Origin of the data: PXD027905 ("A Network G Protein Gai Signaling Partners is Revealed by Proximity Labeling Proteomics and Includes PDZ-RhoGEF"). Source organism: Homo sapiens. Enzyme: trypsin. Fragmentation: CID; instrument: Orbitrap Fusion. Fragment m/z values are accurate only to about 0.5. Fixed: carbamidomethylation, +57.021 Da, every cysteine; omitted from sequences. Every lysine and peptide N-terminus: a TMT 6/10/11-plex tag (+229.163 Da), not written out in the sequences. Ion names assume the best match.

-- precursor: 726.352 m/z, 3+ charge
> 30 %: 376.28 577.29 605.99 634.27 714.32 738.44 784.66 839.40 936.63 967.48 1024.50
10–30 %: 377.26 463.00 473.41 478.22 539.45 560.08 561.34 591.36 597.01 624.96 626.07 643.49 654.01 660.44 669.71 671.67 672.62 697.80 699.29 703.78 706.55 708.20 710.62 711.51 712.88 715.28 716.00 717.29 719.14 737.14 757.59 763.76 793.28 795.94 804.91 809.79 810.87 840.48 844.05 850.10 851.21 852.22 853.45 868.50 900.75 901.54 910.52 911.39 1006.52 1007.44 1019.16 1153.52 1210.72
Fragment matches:
m/z 591.36: y5
m/z 738.44: y6
m/z 839.40: y7
m/z 910.52: y8
m/z 1024.50: y10
m/z 577.29: b3
m/z 1153.52: b7
m/z 634.27: b9 2+
m/z 936.63: b15 2+
m/z 605.99: y11 2+ or b8 2+
m/z 967.48: y9 or b6
m/z 1210.72: y11 or b8
m/z 840.48: y7 iso1
Plausible peptides:
  LFSM[Oxidation]ENWGGATFDVAMR, 0.99
Mods: oxidation on M4 | Elemental formula: C94[13C]4H146N23[15N]O28S2 | Theoretical neutral mass: 2176.0284 Da | Backbone bonds with an ion: 7 of 16 | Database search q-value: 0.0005 | Source protein: Pyruvate carboxylase, mitochondrial (PC, P11498) | Residues: 601-617